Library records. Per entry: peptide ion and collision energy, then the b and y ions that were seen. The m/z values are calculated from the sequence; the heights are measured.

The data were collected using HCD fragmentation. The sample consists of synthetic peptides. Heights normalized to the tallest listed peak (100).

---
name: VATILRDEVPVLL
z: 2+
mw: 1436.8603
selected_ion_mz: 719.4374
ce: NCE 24
Mz: [132.10,171.11,245.19,272.16,344.25,441.31,449.75,499.29,540.38,547.81,583.86,597.35,653.89,669.42,769.46,898.50,940.55,997.57,1053.63,1094.62,1166.71,1193.69,1267.76,1306.77]
rel: [4,15,81,12,21,65,1,14,2,100,2,53,50,9,15,9,2,100,3,60,13,53,14,4]
label: ["y1","b2","y2","b3","y3","y4","b8^2","b9^2","y5","b10^2","y10^2","b11^2","b12^2","y6","b7","b8","y8","b9","y9","b10","y10","b11","y11","b12"]

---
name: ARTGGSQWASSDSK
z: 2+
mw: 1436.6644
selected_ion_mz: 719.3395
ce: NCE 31
Mz: [147.11,228.15,234.14,349.17,422.71,436.20,443.24,458.23,501.74,523.24,530.27,594.27,602.77,646.29,658.33,780.35,844.41,908.41,915.44,995.44,1002.48,1052.46,1089.51,1109.49,1204.53,1210.53,1291.57]
rel: [23,6,100,14,6,20,1,4,2,36,5,25,1,2,32,13,26,2,42,2,20,1,11,6,100,9,14]
label: ["y1","b2","y2","y3","b8^2","y4","b5","b9^2","b10^2","y5","b6","y6","b12^2","b13^2","b7","y7","b8","y8","b9","y9","b10","y10","b11","y11","b12","y12","b13"]

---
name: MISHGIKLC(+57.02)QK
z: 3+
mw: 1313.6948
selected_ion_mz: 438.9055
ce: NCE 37
Mz: [147.11,245.13,275.17,320.17,338.69,435.20,492.28,535.79,548.29,592.33,676.38,789.47,846.49,983.55]
rel: [27,5,19,8,5,49,49,38,47,13,49,15,100,5]
label: ["y1","b2","y2","b6^2","y5^2","y3","y8^2","y9^2","y4","y10^2","y5","y6","y7","y8"]

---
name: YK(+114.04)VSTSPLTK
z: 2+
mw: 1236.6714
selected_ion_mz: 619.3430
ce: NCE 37
Mz: [147.11,248.16,361.24,406.21,439.22,458.30,505.28,537.81,545.33,592.31,646.38,693.36,733.41,780.39,832.48,990.53,1074.62]
rel: [20,55,7,22,1,100,22,7,24,3,16,2,83,13,100,2,5]
label: ["y1","y2","y3","b2","b7^2","y4","b3","y9^2","y5","b4","y6","b5","y7","b6","y8","b8","y9"]

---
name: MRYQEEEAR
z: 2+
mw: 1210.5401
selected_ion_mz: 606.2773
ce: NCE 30
Mz: [175.12,246.16,837.36,924.41,966.40]
rel: [17,100,17,33,83]
label: ["y1","y2","b6","y7","b7"]

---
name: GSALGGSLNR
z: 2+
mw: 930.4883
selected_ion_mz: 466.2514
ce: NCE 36
Mz: [145.06,175.12,216.10,289.16,402.25,489.28,546.30,603.32,716.40,787.44]
rel: [4,10,9,3,3,4,18,100,18,5]
label: ["b2","y1","b3","y2","y3","y4","y5","y6","y7","y8"]

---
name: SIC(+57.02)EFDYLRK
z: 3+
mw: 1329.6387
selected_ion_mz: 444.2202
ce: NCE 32
Mz: [147.11,201.12,290.18,303.21,347.70,361.15,416.30,421.23,485.75,565.77,579.36,622.31,694.39,841.46,970.50,1130.53]
rel: [9,21,15,17,5,3,25,15,5,50,63,1,57,100,21,2]
label: ["y1","b2","y4^2","y2","y5^2","b3","y3","y6^2","y7^2","y8^2","y4","y9^2","y5","y6","y7","y8"]

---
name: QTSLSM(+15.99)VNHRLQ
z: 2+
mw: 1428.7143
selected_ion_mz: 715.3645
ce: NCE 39
Mz: [147.08,230.11,260.16,317.15,383.72,416.26,430.23,457.24,500.75,517.26,553.32,557.30,585.79,600.81,642.33,651.34,667.36,766.43,913.47,1000.50,1113.58,1200.62,1301.66]
rel: [18,68,11,20,7,57,3,5,12,3,70,3,3,4,3,11,100,66,11,24,4,8,1]
label: ["y1","b2","y2","b3","y6^2","y3","b4","y7^2","y8^2","b5","y4","y9^2","b10^2","y10^2","b11^2","y11^2","y5","y6","y7","y8","y9","y10","y11"]